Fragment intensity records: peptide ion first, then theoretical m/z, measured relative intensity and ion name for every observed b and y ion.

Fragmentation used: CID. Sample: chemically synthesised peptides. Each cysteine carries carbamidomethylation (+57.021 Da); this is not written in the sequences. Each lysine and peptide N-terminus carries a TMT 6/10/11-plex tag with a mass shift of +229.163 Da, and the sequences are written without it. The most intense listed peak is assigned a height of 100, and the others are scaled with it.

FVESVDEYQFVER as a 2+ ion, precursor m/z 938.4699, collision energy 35
-----
377.239=31 (b1)
403.230=3 (y3)
476.307=25 (b2)
550.298=7 (y4)
605.350=46 (b3)
678.357=6 (y5)
692.382=21 (b4)
791.450=19 (b5)
841.420=39 (y6)
906.477=100 (b6)
970.463=92 (y7)
1035.520=48 (b7)
1085.490=27 (y8)
1184.558=14 (y9)
1198.583=14 (b8)
1271.590=55 (y10)
1326.641=18 (b9)
1400.633=34 (y11)
1473.710=10 (b10)
1499.701=38 (y12)
1572.778=10 (b11)
1701.821=21 (b12)
-----

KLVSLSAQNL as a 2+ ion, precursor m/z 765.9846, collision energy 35
-----
500.352=7 (b5++)
543.868=12 (b6++)
579.387=12 (b7++)
587.428=11 (b1)
643.416=46 (b8++)
645.357=1 (y6)
700.512=100 (b2)
732.389=2 (y7)
799.581=9 (b3)
886.613=4 (b4)
999.697=6 (b5)
1086.729=5 (b6)
1157.766=6 (b7)
1285.824=3 (b8)
-----

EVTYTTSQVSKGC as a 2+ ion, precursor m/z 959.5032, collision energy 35
-----
359.213=38 (b1)
458.281=35 (b2)
559.329=39 (b3)
593.328=16 (y3)
680.360=79 (y4)
722.392=42 (b4)
779.428=55 (y5)
780.400=3 (y12++)
823.440=44 (b5)
841.972=100 (b11++)
870.483=81 (b12++)
907.487=18 (y6)
924.488=23 (b6)
994.519=51 (y7)
1011.520=16 (b7)
1095.567=63 (y8)
1139.578=35 (b8)
1196.614=81 (y9)
1238.647=45 (b9)
1325.679=16 (b10)
1359.678=42 (y10)
1460.725=62 (y11)
1559.794=30 (y12)
-----

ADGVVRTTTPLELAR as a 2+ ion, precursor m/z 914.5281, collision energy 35
-----
359.240=3 (y3)
416.234=5 (b2)
473.256=1 (b3)
572.324=2 (b4)
670.890=1 (b11++)
671.393=2 (b5)
678.404=1 (y12++)
698.420=4 (y6)
706.915=100 (y13++)
735.412=4 (b12++)
764.428=2 (y14++)
791.954=2 (b13++)
799.467=2 (y7)
827.494=8 (b6)
900.515=2 (y8)
1001.563=4 (y9)
1256.732=1 (y11)
1412.822=3 (y13)
1469.816=5 (b12)
1653.937=5 (b14)
-----

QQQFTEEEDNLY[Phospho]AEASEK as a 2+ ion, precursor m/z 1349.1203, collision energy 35
-----
376.276=7 (y1)
486.287=18 (b2)
505.318=14 (y2)
592.350=21 (y3)
614.346=23 (b3)
663.387=33 (y4)
667.316=1 (y9++)
724.829=1 (y10++)
761.414=23 (b4)
789.350=4 (y11++)
792.430=17 (y5)
862.462=23 (b5)
863.467=39 (y6)
918.393=7 (y13++)
968.917=11 (y14++)
991.505=50 (b6)
1042.451=12 (y15++)
1106.497=48 (y7)
1120.547=86 (b7)
1170.510=7 (y17++)
1219.581=33 (y8)
1249.590=51 (b8)
1333.624=64 (y9)
1364.617=100 (b9)
1448.651=27 (y10)
1478.660=18 (b10)
1577.693=9 (y11)
1591.744=31 (b11)
1706.736=11 (y12)
1834.773=19 (b12)
1835.779=11 (y13)
1905.811=8 (b13)
1936.826=15 (y14)
-----

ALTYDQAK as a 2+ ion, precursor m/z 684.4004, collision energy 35
-----
301.207=22 (b1)
376.276=28 (y1)
414.291=22 (b2)
447.313=17 (y2)
515.339=17 (b3)
575.371=83 (y3)
690.398=11 (y4)
793.429=100 (b5)
853.462=28 (y5)
921.488=11 (b6)
954.509=33 (y6)
992.525=17 (b7)
1067.593=28 (y7)
-----

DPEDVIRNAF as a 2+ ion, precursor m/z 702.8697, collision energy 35
-----
345.197=61 (b1)
507.267=4 (y4)
527.790=17 (b7++)
571.292=14 (b3)
584.812=13 (b8++)
620.352=15 (y5)
686.319=77 (b4)
719.420=72 (y6)
785.388=18 (b5)
834.447=12 (y7)
898.472=12 (b6)
1060.542=100 (y9)
-----